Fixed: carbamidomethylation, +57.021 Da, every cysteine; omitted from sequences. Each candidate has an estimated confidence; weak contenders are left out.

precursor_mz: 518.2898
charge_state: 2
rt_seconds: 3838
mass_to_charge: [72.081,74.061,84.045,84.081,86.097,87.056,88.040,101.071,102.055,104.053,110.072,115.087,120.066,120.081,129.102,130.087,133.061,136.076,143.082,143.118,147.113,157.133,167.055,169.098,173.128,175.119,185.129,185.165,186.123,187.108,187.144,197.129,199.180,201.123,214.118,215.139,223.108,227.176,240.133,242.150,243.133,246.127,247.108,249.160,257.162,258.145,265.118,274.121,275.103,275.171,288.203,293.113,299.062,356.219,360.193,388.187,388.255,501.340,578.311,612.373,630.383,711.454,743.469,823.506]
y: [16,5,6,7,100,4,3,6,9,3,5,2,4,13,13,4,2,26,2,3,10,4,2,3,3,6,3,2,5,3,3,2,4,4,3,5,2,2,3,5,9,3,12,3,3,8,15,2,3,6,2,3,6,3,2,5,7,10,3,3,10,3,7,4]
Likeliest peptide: EYLEILQK (firm)
Chemical formula: C48H78N10O15 | Explained intensity: 66% | Bonds covered: 6 of 7 | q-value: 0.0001 | Measured neutral mass: 1034.565 Da
Explained peaks:
immonium E-H2O 84.045
immonium K-NH3 84.081
immonium L/I 86.097
immonium Q 101.071
a1 102.055
y1-H2O 129.102
y1-NH3 130.087
immonium Y 136.076
y1 147.113
IL-CO internal 199.180
LE-CO internal 215.139
IL internal 227.176
LQ internal 242.150
LE internal 243.133
y2-H2O 257.162
y2-NH3 258.145
a2 265.118
b2-H2O 275.103
y2 275.171
b2 293.113
LEI internal 356.219
b3-H2O 388.187
y3 388.255
y4 501.340
y5-H2O 612.373
y5 630.383
y6 743.469

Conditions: This sample is of Giardia lamblia ATCC 50803 origin. Sample conditions: material: trophozoite cells; medium: TYI-S-33; strain: WB-C6; genotype: parental, metronidazole sensitive. Proteins were subjected to digestion with trypsin. MS instrument: Q Exactive Plus | fragmentation: HCD.